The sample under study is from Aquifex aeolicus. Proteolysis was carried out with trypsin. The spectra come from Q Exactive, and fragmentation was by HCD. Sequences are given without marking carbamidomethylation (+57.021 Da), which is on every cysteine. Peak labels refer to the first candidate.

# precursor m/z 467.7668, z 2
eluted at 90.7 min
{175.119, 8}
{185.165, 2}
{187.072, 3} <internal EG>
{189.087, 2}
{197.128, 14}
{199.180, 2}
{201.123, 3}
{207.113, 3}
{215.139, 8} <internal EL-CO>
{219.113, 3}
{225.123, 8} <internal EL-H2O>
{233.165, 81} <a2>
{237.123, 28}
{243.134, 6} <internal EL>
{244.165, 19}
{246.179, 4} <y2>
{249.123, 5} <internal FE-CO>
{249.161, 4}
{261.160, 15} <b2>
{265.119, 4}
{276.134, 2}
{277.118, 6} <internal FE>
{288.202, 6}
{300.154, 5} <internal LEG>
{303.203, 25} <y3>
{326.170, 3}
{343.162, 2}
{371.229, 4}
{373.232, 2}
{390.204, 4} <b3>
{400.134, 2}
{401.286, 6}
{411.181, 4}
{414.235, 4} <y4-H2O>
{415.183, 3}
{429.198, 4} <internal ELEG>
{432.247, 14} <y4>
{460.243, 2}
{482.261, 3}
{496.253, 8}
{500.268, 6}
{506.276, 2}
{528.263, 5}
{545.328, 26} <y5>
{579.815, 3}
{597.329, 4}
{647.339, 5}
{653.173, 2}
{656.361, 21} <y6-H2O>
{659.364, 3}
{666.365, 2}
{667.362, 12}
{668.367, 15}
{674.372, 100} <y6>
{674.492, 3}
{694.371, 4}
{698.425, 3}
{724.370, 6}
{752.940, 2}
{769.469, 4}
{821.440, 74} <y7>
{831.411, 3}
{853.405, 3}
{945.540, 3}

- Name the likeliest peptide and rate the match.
  LFELEGVK (very strong)

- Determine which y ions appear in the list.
  y2, y3, y4, y5, y6 and y7.

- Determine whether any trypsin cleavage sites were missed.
  No missed sites.

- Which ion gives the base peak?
  The peak at m/z 674.372 is the ion y6, which here means the last 6 residues (ELEGVK), charge 1+.